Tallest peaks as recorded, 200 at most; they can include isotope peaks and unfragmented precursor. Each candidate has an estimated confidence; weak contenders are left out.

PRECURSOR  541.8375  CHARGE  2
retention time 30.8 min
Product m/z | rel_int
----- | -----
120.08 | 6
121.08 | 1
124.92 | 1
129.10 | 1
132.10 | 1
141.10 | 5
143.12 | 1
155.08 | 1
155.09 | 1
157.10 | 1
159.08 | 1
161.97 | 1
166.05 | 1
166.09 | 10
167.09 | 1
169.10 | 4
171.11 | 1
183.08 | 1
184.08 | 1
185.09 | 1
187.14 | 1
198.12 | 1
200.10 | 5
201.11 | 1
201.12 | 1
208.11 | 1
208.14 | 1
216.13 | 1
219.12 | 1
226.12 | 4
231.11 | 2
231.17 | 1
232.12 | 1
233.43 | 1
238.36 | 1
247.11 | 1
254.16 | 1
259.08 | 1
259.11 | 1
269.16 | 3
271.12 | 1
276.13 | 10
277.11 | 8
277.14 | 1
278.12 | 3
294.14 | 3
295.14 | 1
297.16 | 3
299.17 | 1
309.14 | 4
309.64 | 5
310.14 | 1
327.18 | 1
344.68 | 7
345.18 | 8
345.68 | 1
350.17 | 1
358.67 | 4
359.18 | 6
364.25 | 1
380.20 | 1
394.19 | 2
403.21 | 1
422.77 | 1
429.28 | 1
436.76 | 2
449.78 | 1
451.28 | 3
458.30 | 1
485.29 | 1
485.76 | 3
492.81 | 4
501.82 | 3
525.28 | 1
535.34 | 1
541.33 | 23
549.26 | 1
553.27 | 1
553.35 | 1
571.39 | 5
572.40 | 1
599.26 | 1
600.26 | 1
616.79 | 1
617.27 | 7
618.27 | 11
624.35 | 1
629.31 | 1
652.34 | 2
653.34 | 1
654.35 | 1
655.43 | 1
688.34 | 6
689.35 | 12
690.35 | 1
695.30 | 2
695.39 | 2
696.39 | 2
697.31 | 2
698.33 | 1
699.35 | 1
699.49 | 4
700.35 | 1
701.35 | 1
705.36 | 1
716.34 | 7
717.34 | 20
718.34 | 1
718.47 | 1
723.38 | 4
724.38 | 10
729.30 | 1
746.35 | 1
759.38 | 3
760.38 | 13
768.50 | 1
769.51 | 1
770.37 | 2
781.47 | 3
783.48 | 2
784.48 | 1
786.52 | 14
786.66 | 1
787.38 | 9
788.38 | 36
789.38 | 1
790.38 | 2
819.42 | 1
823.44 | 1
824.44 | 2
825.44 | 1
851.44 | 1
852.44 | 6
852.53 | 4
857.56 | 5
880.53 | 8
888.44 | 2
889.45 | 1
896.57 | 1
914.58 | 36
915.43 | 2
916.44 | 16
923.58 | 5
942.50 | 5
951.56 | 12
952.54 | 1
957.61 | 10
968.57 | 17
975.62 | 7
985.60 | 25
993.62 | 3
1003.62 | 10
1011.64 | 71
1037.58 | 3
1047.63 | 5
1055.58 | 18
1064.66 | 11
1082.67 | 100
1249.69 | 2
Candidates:
  APGASKLRAVL (high)
Modified residues: none
Formula: C48H87N15O13
Precursor error: -0.3 ppm
Intensity explained: 35%
Protein: Cyclic GMP-AMP synthase (CGAS, Q8N884)
Protein positions: 159-169
Observed mass: 1081.660 Da
What each peak is: 1082.67 is prec, 1011.64 is y_10, 914.58 is y_9, 786.52 is y_7, 857.56 is y_8, 141.10 is a_2, 571.39 is y_5, 699.49 is y_6, 226.12 is b_3, 169.10 is b_2, 993.62 is y_10-18, 781.47 is b_8, 269.16 is a_4, 297.16 is b_4, 429.28 is y_8^2, 132.10 is y_1, 208.11 is b_3-18, 768.50 is y_7-18, 896.57 is y_9-18, 231.17 is y_2, 198.12 is a_3, 769.51 is y_7-18+i, 572.40 is y_5+i
Likely also present: SPREM(ox)VAQF (2+, m/z 540.76): 166.09 is y_1, 185.09 is b_2, 294.14 is y_2, 617.27 is b_5, 716.34 is b_6, 787.38 is b_7, 915.43 is b_8

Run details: The sample analysed here came from Homo sapiens. Sample conditions: strain: C1R.B*07:02; material: B-lymphoblastoid cells; genotype: transfected with HLA-B*07:02; treatment: uninfected; extract: HLA class I peptides immunopurified with W6/32 antibody; fraction: pool 7. Data were acquired on peptides that had not been treated with a protease. Instrument used: Q Exactive.